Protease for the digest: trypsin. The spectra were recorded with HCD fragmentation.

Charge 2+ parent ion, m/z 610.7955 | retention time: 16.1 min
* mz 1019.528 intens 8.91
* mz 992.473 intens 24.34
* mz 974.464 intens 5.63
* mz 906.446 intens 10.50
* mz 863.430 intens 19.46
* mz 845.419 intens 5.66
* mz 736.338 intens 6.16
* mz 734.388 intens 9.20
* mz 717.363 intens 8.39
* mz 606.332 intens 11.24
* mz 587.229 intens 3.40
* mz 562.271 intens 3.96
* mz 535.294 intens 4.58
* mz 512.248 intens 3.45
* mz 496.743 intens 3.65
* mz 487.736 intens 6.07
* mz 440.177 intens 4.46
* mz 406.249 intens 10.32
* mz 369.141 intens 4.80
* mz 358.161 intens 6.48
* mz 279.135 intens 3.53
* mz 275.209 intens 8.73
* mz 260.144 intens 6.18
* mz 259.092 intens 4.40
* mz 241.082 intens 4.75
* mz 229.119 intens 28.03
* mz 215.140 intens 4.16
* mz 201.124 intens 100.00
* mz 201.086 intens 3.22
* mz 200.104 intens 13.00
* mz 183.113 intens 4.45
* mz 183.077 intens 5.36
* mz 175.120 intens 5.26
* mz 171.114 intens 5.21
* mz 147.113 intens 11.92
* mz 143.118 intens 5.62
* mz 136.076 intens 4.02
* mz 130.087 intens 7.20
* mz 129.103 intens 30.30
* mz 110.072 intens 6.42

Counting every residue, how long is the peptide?
A total of 10 residues.

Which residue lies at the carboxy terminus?
K, that is, lysine.

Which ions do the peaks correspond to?
147.113 y1 | 275.209 y2 | 406.249 y3 | 535.294 y4 | 606.332 y5 | 734.388 y6 | 863.430 y7 | 992.473 y8 | 496.743 y8^2 | 229.119 b2 | 358.161 b3 | 129.103 y1-H2O | 130.087 y1-NH3 | 717.363 y6-NH3 | 845.419 y7-H2O | 974.464 y8-H2O | 487.736 y8-H2O^2 | 201.124 a2 | 183.077 int AE-H2O | 200.104 int QA | 201.086 int AE | 241.082 int EE-H2O | 259.092 int EE | 260.144 int MK

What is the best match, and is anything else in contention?
  DLEEQAEMKK, probability 85%
  DIEEQAEMKK, probability 15%
These differ only by I and L, which have the same mass.